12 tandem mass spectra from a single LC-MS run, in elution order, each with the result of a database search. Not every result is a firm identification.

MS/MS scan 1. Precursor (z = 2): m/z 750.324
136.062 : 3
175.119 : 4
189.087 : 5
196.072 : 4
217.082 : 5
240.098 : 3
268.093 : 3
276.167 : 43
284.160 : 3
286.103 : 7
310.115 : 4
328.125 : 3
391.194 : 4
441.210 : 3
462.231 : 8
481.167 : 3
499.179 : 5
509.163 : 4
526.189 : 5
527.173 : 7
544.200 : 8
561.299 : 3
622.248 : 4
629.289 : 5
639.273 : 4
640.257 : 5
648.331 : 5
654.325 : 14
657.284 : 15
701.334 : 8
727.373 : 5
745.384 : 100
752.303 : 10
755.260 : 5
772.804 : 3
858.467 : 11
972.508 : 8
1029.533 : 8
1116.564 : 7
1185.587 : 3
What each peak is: 175.119 (y1 +R), 276.167 (y2 +T), 391.194 (y3 +D), 462.231 (y4 +A), 561.299 (y5 +V), 648.331 (y6 +S), 745.384 (y7 +P), 858.467 (y8 +L), 972.508 (y9 +N), 1029.533 (y10 +G), 1116.564 (y11 +S), 217.082 (b2 +SE), 755.260 (b7), 727.373 (y7-H2O), 1185.587 (y12-H3PO4), 286.103 (b3-H3PO4), 544.200 (b6-H3PO4), 657.284 (b7-H3PO4), 189.087 (a2), 701.334 (prec-H3PO4^2), 284.160 (int. PSV)
Possible peptides:
- SES[+79.9663]SGNLPSVADTR, 0.95
Modifications: phosphorylation on S3; Calculated mass: 1498.6301 Da; Cleavages seen: 12 of 13; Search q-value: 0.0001

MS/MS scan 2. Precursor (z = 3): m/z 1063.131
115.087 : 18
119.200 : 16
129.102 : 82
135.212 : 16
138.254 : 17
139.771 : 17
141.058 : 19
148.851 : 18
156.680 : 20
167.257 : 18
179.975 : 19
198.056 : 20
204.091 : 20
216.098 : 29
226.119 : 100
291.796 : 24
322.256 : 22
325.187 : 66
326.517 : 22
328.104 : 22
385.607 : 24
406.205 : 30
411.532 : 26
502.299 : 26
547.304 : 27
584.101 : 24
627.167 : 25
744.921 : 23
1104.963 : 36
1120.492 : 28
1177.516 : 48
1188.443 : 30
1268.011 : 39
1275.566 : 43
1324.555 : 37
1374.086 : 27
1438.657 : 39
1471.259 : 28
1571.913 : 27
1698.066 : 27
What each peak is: 406.205 (y4), 1188.443 (y10), 1268.011 (y23^2), 1324.555 (y24^2 +L), 1374.086 (y25^2 +V), 216.098 (b2 +SQ), 1104.963 (y21-H3PO4^2), 1275.566 (y24-H3PO4^2), 325.187 (int. PQV)
Possible peptides:
- SQPQVLVEQSQSASGRDSDT[+79.9663]DVEEESSGR, 0.55
- SQPQVLVEQSQSASGRDSDTDVEEES[+79.9663]SGR, 0.15
- SQPQVLVEQSQSASGRDSDTDVEEESS[+79.9663]GR, 0.10
The fragments leave the site open.

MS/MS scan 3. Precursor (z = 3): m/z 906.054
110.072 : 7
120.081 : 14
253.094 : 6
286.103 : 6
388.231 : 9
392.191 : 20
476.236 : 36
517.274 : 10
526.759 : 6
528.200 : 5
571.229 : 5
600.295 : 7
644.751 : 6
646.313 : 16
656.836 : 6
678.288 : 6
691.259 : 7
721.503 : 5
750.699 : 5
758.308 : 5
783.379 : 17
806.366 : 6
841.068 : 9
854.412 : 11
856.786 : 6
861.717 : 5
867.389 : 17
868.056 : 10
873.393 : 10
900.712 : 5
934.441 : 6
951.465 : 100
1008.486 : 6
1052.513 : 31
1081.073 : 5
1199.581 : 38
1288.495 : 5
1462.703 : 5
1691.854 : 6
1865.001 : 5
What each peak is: 388.231 (y3 +NVR), 517.274 (y4 +E), 646.313 (y5 +E), 783.379 (y6 +H), 392.191 (y6^2), 854.412 (y7 +A), 951.465 (y8 +P), 476.236 (y8^2), 1052.513 (y9 +T), 526.759 (y9^2), 1199.581 (y10 +F), 600.295 (y10^2), 656.836 (y11^2 +I), 934.441 (y8-NH3), 691.259 (b6-H3PO4), 873.393 (prec-H3PO4^3), 678.288 (int. PAHEEN), 110.072 (immonium H), 120.081 (immonium F)
Possible peptides:
- NSS[+79.9663]PRS[+79.9663]PTNSSEIFTPAHEENVR, 0.40
- NS[+79.9663]SPRS[+79.9663]PTNSSEIFTPAHEENVR, 0.15
- NS[+79.9663]S[+79.9663]PRSPTNSSEIFTPAHEENVR, 0.10
The fragments leave the site open.

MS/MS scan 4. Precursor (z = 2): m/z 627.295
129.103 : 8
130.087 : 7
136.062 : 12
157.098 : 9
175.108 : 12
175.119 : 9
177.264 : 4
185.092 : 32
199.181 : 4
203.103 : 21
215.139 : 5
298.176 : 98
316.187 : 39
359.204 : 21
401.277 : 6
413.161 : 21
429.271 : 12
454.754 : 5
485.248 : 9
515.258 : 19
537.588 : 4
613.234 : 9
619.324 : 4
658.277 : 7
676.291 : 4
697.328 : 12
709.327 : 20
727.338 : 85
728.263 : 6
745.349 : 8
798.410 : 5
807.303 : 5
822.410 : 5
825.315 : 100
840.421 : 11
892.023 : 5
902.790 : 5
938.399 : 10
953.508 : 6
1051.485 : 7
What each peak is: 175.119 (y1 +R), 359.204 (y3 +PS), 613.234 (y5 +SS[+79.9663]), 728.263 (y6 +D), 825.315 (y7 +P), 413.161 (y7^2), 938.399 (y8 +L), 1051.485 (y9 +L), 203.103 (b2 +TT), 316.187 (b3 +L), 429.271 (b4 +L), 515.258 (y5-H3PO4), 727.338 (y7-H3PO4), 807.303 (y7-H2O), 840.421 (y8-H3PO4), 953.508 (y9-H3PO4), 185.092 (b2-H2O), 298.176 (b3-H2O), 175.108 (a2), 401.277 (a4), 215.139 (int. TL)
Possible peptides:
- TTLLPDSS[+79.9663]PSR, 0.80
- TTLLPDS[+79.9663]SPSR, 0.20
The fragments leave the site open.

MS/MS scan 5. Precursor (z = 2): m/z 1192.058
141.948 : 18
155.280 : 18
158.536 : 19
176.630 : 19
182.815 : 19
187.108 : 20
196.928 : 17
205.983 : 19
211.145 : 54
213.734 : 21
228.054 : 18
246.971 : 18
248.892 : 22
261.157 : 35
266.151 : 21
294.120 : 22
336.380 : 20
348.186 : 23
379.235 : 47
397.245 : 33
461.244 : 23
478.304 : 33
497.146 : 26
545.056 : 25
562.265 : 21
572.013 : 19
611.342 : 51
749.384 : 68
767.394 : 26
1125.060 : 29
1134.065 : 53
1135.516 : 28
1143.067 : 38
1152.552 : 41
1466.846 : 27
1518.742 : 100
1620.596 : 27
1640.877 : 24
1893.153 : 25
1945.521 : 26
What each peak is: 261.157 (y2 +NK), 1152.552 (y12), 1518.742 (y16), 1135.516 (y23^2), 211.145 (b2 +LP), 397.245 (b4 +VS), 611.342 (b6 +VD), 379.235 (b4-H2O), 478.304 (b5-H2O), 767.394 (b8-H3PO4), 1143.067 (prec-H3PO4^2), 187.108 (int. VS)
Possible peptides:
- LPVSVDSS[+79.9663]PPTAGSSSTTASNVNK, 0.80
- LPVSVDS[+79.9663]SPPTAGSSSTTASNVNK, 0.10
The fragments leave the site open.

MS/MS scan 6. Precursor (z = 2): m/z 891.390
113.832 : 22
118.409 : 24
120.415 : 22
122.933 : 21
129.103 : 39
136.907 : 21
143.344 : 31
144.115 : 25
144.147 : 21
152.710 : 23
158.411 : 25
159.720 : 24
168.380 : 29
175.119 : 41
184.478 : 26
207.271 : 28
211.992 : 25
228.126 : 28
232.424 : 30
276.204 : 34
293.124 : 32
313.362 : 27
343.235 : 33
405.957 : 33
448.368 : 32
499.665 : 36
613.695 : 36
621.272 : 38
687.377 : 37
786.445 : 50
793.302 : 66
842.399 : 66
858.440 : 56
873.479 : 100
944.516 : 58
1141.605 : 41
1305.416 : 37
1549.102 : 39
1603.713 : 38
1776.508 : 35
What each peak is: 175.119 (y1 +R), 687.377 (y6), 786.445 (y7 +V), 873.479 (y8 +S), 944.516 (y9 +A), 842.399 (prec-H3PO4^2)
Possible peptides:
- EAGDS[+79.9663]PNSASVEAALQR, 0.80
- EAGDSPNS[+79.9663]ASVEAALQR, 0.05
The fragments leave the site open.

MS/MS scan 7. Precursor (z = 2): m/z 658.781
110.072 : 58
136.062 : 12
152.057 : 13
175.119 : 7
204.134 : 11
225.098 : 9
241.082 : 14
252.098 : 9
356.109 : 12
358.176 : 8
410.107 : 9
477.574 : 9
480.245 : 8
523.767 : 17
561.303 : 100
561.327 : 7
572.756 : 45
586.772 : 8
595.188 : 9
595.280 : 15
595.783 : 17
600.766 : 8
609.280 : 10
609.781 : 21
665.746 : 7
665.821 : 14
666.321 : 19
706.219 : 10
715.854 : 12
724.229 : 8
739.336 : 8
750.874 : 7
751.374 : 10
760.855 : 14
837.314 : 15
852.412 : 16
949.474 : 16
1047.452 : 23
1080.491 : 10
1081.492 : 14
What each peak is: 410.107 (y3 +HS[+79.9663]S), 595.188 (y5 +NA), 724.229 (y6 +E), 837.314 (y7 +L), 1047.452 (y9 +PL), 572.756 (y10^2 +P), 480.245 (b5), 706.219 (y6-H2O), 739.336 (y7-H3PO4), 949.474 (y9-H3PO4), 523.767 (y10-H3PO4^2), 252.098 (b3-H2O), 110.072 (immonium H)
Possible peptides:
- DGPPLLENAHS[+79.9663]S, 0.50
- DGPPLLENAHSS[+79.9663], 0.50
The fragments leave the site open.

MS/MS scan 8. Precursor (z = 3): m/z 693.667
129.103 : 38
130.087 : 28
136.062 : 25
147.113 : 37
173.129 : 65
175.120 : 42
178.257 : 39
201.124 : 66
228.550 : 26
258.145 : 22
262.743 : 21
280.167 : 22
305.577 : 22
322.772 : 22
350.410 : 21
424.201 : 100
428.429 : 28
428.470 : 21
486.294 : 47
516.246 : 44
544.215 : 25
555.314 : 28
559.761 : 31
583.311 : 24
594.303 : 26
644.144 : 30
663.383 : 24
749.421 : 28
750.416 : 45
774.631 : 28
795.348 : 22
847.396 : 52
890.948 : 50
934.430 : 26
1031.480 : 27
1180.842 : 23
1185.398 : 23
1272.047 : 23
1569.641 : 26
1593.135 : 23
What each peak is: 147.113 (y1 +K), 486.294 (y4 +PIE), 847.396 (y7 +PPS[+79.9663]), 424.201 (y7^2), 934.430 (y8 +S), 1031.480 (y9 +P), 516.246 (y9^2), 559.761 (y10^2 +S), 201.124 (b2 +LS), 129.103 (y1-H2O), 130.087 (y1-NH3), 258.145 (y2-H2O), 555.314 (y5-H3PO4), 749.421 (y7-H3PO4), 890.948 (y17-H3PO4^2), 280.167 (b3-H2O), 663.383 (b7-H3PO4), 750.416 (b8-H3PO4), 173.129 (a2)
Possible peptides:
- LSPAKS[+79.9663]PSLSPSPPS[+79.9663]PIEK, 0.70
- LSPAKSPS[+79.9663]LSPSPPS[+79.9663]PIEK, 0.15
- LSPAKSPSLS[+79.9663]PSPPS[+79.9663]PIEK, 0.10
The fragments leave the site open.

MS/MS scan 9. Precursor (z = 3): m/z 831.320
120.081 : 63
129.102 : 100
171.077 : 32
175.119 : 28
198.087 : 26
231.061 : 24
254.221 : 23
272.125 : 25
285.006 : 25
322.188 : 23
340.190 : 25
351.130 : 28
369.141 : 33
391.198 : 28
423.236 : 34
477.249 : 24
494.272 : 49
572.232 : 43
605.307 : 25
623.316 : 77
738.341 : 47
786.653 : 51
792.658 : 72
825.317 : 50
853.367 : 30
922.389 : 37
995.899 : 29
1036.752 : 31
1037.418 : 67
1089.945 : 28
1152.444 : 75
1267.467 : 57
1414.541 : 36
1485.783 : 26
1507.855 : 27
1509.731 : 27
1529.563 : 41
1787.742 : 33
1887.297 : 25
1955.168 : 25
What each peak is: 175.119 (y1 +R), 322.188 (y2 +F), 423.236 (y3 +T), 494.272 (y4 +A), 623.316 (y5 +E), 738.341 (y6 +D), 853.367 (y7 +D), 477.249 (y4-NH3), 605.307 (y5-H2O), 922.389 (y8-H3PO4), 1037.418 (y9-H3PO4), 1152.444 (y10-H3PO4), 1267.467 (y11-H3PO4), 1414.541 (y12-H3PO4), 1529.563 (y13-H3PO4), 995.899 (y17-H3PO4^2), 1089.945 (y19-H3PO4^2), 198.087 (b2-H2O), 572.232 (b6-H2O), 825.317 (prec-H2O^3), 231.061 (int. DD), 391.198 (int. DFK), 120.081 (immonium F)
Possible peptides:
- QSTSADFKDFDDDS[+79.9663]DDEATFR, 0.99
Modifications: phosphorylation on S14; Calculated mass: 2490.9337 Da; Cleavages seen: 7 of 20

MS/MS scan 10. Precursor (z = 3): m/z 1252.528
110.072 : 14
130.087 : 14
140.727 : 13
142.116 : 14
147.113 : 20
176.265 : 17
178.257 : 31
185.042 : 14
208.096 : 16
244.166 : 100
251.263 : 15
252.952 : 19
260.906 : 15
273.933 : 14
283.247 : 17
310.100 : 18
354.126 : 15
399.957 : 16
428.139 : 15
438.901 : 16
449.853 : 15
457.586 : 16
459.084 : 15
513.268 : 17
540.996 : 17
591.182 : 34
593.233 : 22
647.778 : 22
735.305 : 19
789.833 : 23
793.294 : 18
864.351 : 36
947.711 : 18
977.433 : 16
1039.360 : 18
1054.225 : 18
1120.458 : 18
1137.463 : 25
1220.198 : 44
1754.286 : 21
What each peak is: 147.113 (y1 +K), 244.166 (y2 +P), 513.268 (y5 +PGD), 593.233 (b5), 735.305 (b7 +AA), 864.351 (b8 +E), 977.433 (b9 +L), 1137.463 (b10 +C[+57.0215]), 130.087 (y1-NH3), 591.182 (int. PGS[+79.9663]PGD), 110.072 (immonium H)
Possible peptides:
- [-17.0265]-QQEHSAAELC[+57.0215]LLETPSDITC[+57.0215]HMEEEPGS[+79.9663]PGDPK, 0.75
- [-17.0265]-QQEHSAAELC[+57.0215]LLET[+79.9663]PSDITC[+57.0215]HMEEEPGSPGDPK, 0.05
The fragments leave the site open.

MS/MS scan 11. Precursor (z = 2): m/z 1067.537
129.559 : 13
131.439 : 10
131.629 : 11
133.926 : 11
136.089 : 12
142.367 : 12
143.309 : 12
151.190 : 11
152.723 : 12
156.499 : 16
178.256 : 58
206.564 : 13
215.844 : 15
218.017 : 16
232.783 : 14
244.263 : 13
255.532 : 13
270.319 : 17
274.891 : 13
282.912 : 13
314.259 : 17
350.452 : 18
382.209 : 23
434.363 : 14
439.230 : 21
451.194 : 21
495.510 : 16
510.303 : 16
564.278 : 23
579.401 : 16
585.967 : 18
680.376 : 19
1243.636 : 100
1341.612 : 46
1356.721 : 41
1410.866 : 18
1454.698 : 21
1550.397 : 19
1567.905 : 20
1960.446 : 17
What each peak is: 1341.612 (y12), 1454.698 (y13 +L), 680.376 (b8), 1243.636 (y12-H3PO4), 1356.721 (y13-H3PO4), 451.194 (b6-NH3), 564.278 (b7-NH3), 382.209 (int. PGNL)
Possible peptides:
- AAGPGNLVLPGSLTAS[+79.9663]LEC[+57.0215]VK, 0.45
- AAGPGNLVLPGSLT[+79.9663]ASLEC[+57.0215]VK, 0.10
The fragments leave the site open.

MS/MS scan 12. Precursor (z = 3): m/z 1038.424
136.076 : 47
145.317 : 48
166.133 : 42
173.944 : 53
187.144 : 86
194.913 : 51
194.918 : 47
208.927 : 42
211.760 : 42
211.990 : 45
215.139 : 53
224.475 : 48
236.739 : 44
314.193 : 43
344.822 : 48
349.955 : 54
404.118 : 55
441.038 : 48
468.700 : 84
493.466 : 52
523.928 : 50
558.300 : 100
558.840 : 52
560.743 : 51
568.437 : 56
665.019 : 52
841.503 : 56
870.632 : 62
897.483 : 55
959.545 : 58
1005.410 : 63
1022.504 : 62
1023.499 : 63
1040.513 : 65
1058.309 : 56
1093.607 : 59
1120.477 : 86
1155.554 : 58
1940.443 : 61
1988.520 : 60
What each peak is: 558.300 (y6), 468.700 (y9^2 +PNS[+79.9663]), 1120.477 (y11 +PS), 560.743 (y11^2), 215.139 (b2 +TI), 1005.410 (y10-H2O), 1022.504 (y11-H3PO4), 187.144 (a2), 136.076 (immonium Y), 1023.499 (y11-H3PO4 M+1)
Possible peptides:
- TISIDENM[+15.9949]EPS[+79.9663]PTGDFYPSPNS[+79.9663]PAAGSR, 0.30
- TISIDENM[+15.9949]EPSPTGDFY[+79.9663]PSPNS[+79.9663]PAAGSR, 0.10
- TIS[+79.9663]IDENM[+15.9949]EPSPTGDFYPSPNS[+79.9663]PAAGSR, 0.10
The fragments leave the site open.

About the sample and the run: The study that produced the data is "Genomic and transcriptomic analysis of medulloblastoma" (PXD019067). Sample species: Mus musculus. The study asks how loss of the nuclear-envelope phosphatase CTDNEP1 drives MYC-amplified medulloblastoma. Label-free phosphoproteomics compared primary cerebellar neural progenitor cells from Ctdnep1 conditional knockout mice with control mice to find candidate CTDNEP1 substrates. Sample conditions: material: cerebellar neural progenitor cells (primary culture); extract: phosphopeptides. enzyme=trypsin. Acquisition was done on LTQ Orbitrap Elite.